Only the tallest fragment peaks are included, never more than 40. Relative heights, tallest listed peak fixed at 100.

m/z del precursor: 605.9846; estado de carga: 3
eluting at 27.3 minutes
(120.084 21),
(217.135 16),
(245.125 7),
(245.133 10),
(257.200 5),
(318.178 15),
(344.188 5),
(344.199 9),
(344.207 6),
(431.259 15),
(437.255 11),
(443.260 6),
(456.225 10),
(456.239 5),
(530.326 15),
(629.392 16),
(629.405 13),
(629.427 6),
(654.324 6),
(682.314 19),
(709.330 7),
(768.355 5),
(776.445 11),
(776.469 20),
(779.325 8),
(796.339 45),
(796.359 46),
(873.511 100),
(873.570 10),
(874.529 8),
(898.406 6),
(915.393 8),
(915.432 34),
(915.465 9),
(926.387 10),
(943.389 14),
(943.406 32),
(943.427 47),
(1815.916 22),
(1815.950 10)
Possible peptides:
  SPRDPENFPFVVLGNK: very strong
Chemical formula: C83H126N22O24 | Calculated monoisotopic mass: 1814.9315 Da | Bond coverage: 9 of 15 | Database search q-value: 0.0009 | Order taken from the database: S1-D4, P5-E6, G14-K16
Assignments: 318.178 y3; 344.199 internal PFV; 431.259 y4; 437.255 y8++; 456.225 b4; 530.326 y5; 629.392 y6; 654.324 a6; 682.314 b6; 709.330 internal PRDPEN; 776.469 y7; 779.325 b7-NH3; 796.359 b7; 873.511 y8; 915.432 a8; 926.387 b8-NH3; 943.427 b8

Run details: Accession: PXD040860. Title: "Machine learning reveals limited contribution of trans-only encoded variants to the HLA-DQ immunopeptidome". This sample is of Homo sapiens origin. Experimental condition: run type: fraction series; strain: IHW09084; material: HLA-homozygous B lymphoblastoid cells; medium: RPMI with 15% fetal bovine serum and sodium pyruvate; extract: HLA-DQ-bound peptides (SPVL3 antibody affinity eluate); fraction: RP-HPLC fraction 23. The workflow contained no protease digestion step. Instrument: TripleTOF 5600.